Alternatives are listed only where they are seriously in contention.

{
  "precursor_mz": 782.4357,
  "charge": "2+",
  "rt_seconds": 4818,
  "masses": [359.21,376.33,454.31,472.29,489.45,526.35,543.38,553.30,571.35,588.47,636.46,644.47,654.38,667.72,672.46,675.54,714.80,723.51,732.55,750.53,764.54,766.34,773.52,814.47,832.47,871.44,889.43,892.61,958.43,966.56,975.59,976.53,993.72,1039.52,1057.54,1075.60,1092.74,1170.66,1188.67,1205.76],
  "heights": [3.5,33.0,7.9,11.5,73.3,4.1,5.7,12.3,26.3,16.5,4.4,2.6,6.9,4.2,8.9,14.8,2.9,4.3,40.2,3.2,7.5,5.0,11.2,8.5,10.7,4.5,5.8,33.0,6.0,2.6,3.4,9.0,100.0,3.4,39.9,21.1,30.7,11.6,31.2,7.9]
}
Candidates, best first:
- TGAELVTC(cam)GSVLK(tmt): 0.99
Calculated mass: 1562.8541 Da | Precursor mass error: +1.8 ppm | Backbone bonds with an ion: 9 of 12 | Residues the ladder does not order: T1-E4
Peak labels:
b4 359.21
y1 376.33
b5-18 454.31
b5 472.29
y2 489.45
a6 543.38
b6-18 553.30
b6 571.35
y3 588.47
a7 644.47
b7-18 654.38
b7 672.46
y4 675.54
y5 732.55
prec-18(2+) 773.52
b8-18 814.47
b8 832.47
b9-18 871.44
b9 889.43
y6 892.61
b10-18 958.43
y7-18 975.59
b10 976.53
y7 993.72
b11-18 1057.54
b11 1075.60
y8 1092.74
b12-18 1170.66
b12 1188.67
y9 1205.76

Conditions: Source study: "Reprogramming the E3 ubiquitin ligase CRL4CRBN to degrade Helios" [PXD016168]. Organism of origin: Homo sapiens. Sample conditions: run type: fraction series; strain: Jurkat; material: cells; health: T-cell acute lymphoblastic leukemia cell line; time: 4 hours; tmt channels: vehicle (DMSO) x3, ALV1 1 µM, ALV2 1 µM; fraction: 14. The proteins had been digested by trypsin. MS/MS on Orbitrap Fusion Lumos, fragmentation by CID. The fragment scans are low resolution (about ±0.5 m/z).